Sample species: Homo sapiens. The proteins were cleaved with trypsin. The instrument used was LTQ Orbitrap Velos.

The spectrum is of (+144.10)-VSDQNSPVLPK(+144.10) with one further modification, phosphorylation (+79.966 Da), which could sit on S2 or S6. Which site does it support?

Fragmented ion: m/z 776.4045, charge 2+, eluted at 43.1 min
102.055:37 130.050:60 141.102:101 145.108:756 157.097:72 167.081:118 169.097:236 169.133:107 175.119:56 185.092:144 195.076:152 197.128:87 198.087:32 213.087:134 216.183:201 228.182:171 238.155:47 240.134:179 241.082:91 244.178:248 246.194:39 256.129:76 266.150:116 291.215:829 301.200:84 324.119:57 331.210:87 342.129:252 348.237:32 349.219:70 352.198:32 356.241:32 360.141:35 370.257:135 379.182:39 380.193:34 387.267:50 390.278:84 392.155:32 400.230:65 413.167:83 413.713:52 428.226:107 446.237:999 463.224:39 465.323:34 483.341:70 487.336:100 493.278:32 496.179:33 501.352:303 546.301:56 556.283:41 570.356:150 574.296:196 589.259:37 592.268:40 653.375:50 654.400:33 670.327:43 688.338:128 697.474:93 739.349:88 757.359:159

A fit to b3 at 446.237, b4 at 574.296 and b5 at 688.338 is obtained with S6 and not with S2. Localized to S6: (+144.10)-VSDQNS(+79.97)PVLPK(+144.10).

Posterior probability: 99%
Fragment assignments: [(291.22, "y1"), (501.35, "y3"), (697.47, "y5"), (244.18, "b1"), (331.21, "b2"), (446.24, "b3"), (574.30, "b4"), (688.34, "b5"), (370.26, "y2-H2O"), (483.34, "y3-H2O"), (428.23, "b3-H2O"), (556.28, "b4-H2O"), (670.33, "b5-H2O"), (757.36, "b6-H3PO4"), (216.18, "a1"), (546.30, "a4"), (169.13, "int PV-CO"), (197.13, "int PV"), (145.11, "whole tag")]